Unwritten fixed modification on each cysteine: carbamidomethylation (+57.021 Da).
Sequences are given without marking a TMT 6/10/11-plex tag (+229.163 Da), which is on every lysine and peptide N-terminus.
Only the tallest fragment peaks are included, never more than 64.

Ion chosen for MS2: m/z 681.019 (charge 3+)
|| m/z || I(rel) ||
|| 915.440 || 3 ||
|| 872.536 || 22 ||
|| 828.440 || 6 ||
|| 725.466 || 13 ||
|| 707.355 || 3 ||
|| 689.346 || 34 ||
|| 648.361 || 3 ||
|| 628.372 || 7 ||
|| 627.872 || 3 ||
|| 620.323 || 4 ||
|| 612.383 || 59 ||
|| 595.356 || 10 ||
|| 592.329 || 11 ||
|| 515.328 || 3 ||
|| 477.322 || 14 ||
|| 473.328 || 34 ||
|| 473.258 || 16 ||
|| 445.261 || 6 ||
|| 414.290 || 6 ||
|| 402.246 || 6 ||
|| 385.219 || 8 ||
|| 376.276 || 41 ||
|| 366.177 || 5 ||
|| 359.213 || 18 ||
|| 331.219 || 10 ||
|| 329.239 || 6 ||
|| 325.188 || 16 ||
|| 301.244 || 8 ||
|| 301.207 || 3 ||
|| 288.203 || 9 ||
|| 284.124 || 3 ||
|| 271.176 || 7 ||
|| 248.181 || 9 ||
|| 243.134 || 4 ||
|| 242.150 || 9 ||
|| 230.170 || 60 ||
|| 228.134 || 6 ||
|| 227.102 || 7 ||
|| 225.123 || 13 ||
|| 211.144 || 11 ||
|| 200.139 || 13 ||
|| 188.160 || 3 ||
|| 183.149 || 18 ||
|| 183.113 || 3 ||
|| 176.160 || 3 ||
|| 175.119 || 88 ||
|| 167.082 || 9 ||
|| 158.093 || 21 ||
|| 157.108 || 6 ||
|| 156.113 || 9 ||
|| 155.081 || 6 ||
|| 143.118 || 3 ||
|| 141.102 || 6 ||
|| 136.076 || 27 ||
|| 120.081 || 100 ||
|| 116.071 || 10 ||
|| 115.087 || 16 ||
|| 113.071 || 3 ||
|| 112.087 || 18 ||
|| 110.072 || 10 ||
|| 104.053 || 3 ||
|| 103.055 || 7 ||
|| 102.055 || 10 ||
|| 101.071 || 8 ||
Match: ENFS(ph)PERFLPLNIR
Confidence in the match: 99%
Modified residues: phosphorylation on S4 | Calculated monoisotopic mass: 2040.0397 Da | Share of listed intensity explained: 68% | Backbone bonds with an ion: 11 of 13 | Protein match: E3 ubiquitin-protein ligase RBBP6 (RBBP6, Q7Z6E9) | Neutral mass: 2040.035 Da | Order not fixed by the main ion series: P5-R7
Fragment ions: imm. E = 102.055 | imm. R-NH3 = 112.087 | imm. F = 120.081 | y1-H2O = 157.108 | y1-NH3 = 158.093 | y1 = 175.119 | int. LP-CO = 183.149 | int. LN-CO = 200.139 | int. LP = 211.144 | int. PE = 227.102 | int. LN = 228.134 | intact tag = 230.170 | y2-NH3 = 271.176 | y2 = 288.203 | int. PLN = 325.188 | a1 = 331.219 | b1 = 359.213 | y3-NH3 = 385.219 | y3 = 402.246 | a2 = 445.261 | b2 = 473.258 | y4 = 515.328 | a3 = 592.329 | y5-NH3 = 595.356 | y5 = 612.383 | b3 = 620.323 | y10^2 = 627.872 | prec-H3PO4^3 = 648.361 | b4-H3PO4 = 689.346 | y6 = 725.466 | b12-H3PO4^2 = 828.440 | y7 = 872.536 | b6-H3PO4 = 915.440

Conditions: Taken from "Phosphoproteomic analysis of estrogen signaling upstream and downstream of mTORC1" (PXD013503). The biological material was derived from Homo sapiens. The sample: strain: MCF-7; material: cells; mixed conditions: estrogen; estrogen plus rapamycin. The instrument was Q Exactive.